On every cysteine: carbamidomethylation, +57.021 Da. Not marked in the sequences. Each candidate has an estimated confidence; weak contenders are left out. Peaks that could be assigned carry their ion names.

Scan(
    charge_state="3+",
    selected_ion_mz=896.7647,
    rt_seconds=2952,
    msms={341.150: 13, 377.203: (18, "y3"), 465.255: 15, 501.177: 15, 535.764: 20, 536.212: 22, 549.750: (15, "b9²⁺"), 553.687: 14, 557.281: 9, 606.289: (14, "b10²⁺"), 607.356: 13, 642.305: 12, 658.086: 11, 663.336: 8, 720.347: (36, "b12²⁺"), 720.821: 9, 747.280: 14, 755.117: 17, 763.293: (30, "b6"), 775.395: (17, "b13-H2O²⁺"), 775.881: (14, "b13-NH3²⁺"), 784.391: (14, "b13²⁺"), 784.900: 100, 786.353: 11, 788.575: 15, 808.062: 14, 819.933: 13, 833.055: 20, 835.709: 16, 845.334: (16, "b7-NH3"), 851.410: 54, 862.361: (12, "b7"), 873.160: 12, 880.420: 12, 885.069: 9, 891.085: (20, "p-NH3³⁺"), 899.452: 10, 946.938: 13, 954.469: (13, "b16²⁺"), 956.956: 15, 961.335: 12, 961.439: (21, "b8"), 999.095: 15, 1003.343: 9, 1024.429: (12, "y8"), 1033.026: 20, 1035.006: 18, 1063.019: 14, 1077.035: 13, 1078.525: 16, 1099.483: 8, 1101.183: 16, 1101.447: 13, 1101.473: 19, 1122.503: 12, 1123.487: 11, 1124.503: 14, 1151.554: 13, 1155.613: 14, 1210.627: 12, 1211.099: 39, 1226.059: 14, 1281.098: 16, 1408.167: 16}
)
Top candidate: HMHENNVVHLDLKPENIMCETK
Assignment confidence: probable
Modifications: only the fixed ones
Error: +3.9 ppm
Bonds covered: 10 of 21
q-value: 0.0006
Precursor neutral mass: 2687.272 Da
Residues whose order the peaks leave open: H1-N6, D11-L12, E15-N16, I17-C19, E20-K22

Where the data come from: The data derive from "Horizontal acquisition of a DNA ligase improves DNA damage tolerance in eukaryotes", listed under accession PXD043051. The sample comes from Adineta vaga. Experimental condition: material: whole animal soluble protein extract. Proteins were cut into peptides with trypsin. The peptides were measured on timsTOF Pro.